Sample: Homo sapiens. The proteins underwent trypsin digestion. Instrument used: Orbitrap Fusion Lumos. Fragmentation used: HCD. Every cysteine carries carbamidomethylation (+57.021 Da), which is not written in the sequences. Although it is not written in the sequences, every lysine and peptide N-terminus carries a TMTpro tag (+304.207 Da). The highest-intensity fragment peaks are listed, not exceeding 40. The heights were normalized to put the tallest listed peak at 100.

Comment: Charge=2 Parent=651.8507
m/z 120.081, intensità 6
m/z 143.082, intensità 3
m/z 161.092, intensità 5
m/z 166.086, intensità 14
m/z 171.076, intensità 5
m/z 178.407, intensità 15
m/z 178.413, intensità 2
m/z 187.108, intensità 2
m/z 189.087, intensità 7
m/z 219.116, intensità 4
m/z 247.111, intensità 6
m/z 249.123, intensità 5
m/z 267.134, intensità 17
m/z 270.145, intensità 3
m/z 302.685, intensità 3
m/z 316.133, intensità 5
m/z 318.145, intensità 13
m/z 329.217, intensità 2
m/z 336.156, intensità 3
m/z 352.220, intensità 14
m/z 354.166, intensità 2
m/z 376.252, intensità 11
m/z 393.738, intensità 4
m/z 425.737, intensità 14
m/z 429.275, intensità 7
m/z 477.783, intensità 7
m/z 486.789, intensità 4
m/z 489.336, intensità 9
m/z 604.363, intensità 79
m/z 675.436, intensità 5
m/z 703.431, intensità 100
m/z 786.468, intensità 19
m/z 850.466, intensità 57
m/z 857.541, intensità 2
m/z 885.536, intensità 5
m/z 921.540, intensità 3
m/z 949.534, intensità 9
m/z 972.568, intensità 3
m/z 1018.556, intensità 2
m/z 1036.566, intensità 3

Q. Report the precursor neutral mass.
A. Computed: 1301.687 Da. Method: (m/z − 1.00728) × 2.

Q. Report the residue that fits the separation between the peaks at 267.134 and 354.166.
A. The interval measures 87.032 and matches serine (S), residue mass 87.032.

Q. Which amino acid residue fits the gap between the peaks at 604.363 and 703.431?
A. Subtraction gives 99.068, which matches the residue mass of valine (V) (99.068).

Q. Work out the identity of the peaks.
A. 166.086 y1, 267.134 y2, 354.166 y3, 376.252 b1, 489.336 b2, 604.363 b3, 703.431 b4, 850.466 b5, 949.534 b6, 1036.566 b7, 249.123 y2-H2O, 336.156 y3-H2O, 786.468 b5-CH4SO, 885.536 b6-CH4SO, 972.568 b7-CH4SO, 1018.556 b7-H2O, 675.436 a4, 921.540 a6, 161.092 internal ST-CO, 171.076 internal ST-H2O, 187.108 internal VS, 189.087 internal ST, 219.116 internal VM(ox)-CO, 247.111 internal VM(ox), 120.081 imm F

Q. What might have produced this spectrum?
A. ALDVM(ox)VSTF 0.99

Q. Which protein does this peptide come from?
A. Protein S100-A4 (S100A4, P26447), residues 8 to 16.

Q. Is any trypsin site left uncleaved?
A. No missed sites.

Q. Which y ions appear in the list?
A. y1, y2 and y3.